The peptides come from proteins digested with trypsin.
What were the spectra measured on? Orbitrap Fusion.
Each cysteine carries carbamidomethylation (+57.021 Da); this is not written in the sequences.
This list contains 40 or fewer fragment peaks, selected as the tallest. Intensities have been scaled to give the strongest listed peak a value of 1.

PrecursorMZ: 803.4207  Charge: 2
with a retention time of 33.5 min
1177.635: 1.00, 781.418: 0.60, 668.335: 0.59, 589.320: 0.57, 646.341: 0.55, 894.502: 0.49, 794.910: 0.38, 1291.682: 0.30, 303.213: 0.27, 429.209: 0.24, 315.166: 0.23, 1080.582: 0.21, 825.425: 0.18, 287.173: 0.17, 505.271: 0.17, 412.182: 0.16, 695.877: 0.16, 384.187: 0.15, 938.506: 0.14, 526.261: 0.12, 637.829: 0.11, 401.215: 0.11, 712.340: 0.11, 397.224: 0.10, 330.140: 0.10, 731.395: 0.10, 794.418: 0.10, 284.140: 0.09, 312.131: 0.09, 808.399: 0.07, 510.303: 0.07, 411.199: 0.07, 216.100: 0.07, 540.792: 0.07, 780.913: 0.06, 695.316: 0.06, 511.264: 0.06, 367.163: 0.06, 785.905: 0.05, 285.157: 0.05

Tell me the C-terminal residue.
Arginine, R.

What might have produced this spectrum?
GSAVNPWLIYSDKR
Confidence: firm

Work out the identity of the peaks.
m/z 1177.635: y9
m/z 781.418: y6
m/z 668.335: y5
m/z 589.320: y9++
m/z 646.341: y10++
m/z 894.502: y7
m/z 794.910: precursor-NH3++
m/z 1291.682: y10
m/z 303.213: y2
m/z 429.209: b5
m/z 315.166: b4
m/z 1080.582: y8
m/z 825.425: b8
m/z 287.173: a4
m/z 505.271: y4
m/z 412.182: b5-NH3
m/z 695.877: y11++
m/z 938.506: b9
m/z 526.261: b6
m/z 637.829: y10-NH3++
m/z 401.215: y3-NH3
m/z 712.340: b7
m/z 397.224: int. PWL
m/z 731.395: y12++
m/z 794.418: precursor-H2O++
m/z 284.140: int. PW
m/z 808.399: b8-NH3
m/z 510.303: int. PWLI
m/z 411.199: b5-H2O
m/z 216.100: b3
m/z 540.792: y8++
m/z 695.316: b7-NH3
m/z 511.264: int. NPWL
m/z 285.157: int. AVN